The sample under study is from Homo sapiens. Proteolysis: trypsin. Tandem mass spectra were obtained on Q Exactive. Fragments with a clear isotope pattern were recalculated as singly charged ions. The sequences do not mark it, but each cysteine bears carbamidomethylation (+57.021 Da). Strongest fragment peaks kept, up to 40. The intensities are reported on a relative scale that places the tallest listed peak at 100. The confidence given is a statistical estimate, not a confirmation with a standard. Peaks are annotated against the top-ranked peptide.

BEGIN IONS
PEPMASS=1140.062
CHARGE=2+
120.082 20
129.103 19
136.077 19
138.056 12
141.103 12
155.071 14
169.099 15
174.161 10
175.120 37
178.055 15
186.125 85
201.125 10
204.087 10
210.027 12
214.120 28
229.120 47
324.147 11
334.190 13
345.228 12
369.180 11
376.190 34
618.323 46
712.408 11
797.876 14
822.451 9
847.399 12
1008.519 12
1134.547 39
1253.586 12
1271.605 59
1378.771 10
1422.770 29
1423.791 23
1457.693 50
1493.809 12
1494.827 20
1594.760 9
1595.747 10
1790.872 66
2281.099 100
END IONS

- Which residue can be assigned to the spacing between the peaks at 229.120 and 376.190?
  The residue matching the gap of 147.070 is phenylalanine (F), residue mass 147.068.

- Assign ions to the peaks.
  y(1) +R 175.12
y(6) 618.32
y(9) +GGD 847.40
y(12) +SSL 1134.55
y(13) +H 1271.61
y(14) +W 1457.69
y(15) +H 1594.76
y(15)++ 797.88
y(17) +PV 1790.87
b(2) +VE 229.12
b(3) +F 376.19
b(7) 822.45
y(13)-H2O 1253.59
a(2) 201.13
HW internal 324.15
PVH internal 334.19
immonium F 120.08

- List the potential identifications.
  VEFLPVHWHSSLGGDATGVDR
Assignment confidence: firm

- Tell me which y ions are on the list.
  y1, y6, y9, y12, y13, y14, y15 and y17.

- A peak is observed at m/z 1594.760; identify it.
  m/z 1594.760 is labelled y(15), which refers to the last 15 residues (HWHSSLGGDATGVDR), charge 1+.